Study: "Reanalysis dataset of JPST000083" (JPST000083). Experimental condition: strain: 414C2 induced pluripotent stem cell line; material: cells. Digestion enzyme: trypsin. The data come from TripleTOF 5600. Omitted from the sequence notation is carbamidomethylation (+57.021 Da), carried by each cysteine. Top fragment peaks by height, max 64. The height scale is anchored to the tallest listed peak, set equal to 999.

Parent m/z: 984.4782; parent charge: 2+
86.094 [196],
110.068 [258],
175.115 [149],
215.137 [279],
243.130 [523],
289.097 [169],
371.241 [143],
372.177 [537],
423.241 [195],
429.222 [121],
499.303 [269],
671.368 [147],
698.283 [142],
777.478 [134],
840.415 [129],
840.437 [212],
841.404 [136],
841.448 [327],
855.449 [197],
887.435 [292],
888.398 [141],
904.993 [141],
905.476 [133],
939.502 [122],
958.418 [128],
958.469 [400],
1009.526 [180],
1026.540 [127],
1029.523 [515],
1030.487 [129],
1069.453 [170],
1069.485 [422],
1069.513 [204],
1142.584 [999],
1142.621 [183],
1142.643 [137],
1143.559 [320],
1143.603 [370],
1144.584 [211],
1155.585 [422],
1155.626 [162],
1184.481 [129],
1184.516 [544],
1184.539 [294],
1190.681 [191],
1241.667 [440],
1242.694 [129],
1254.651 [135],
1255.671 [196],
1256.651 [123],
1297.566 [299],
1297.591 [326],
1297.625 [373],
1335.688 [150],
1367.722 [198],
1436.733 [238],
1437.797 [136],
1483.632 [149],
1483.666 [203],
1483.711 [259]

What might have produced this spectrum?
LEELWLDGNSLCDTFR
Posterior probability: 99%
Alternative assignments: none found

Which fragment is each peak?
86.094	L/I immonium
215.137	a2
243.130	b2
372.177	b3
423.241	y3
698.283	y5
1069.485	y9
1184.516	y10
1297.591	y11
1483.666	y12

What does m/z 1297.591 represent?
The ion at m/z 1297.591 is y11, corresponding to the last 11 residues (LDGNSLCDTFR), charge 1+.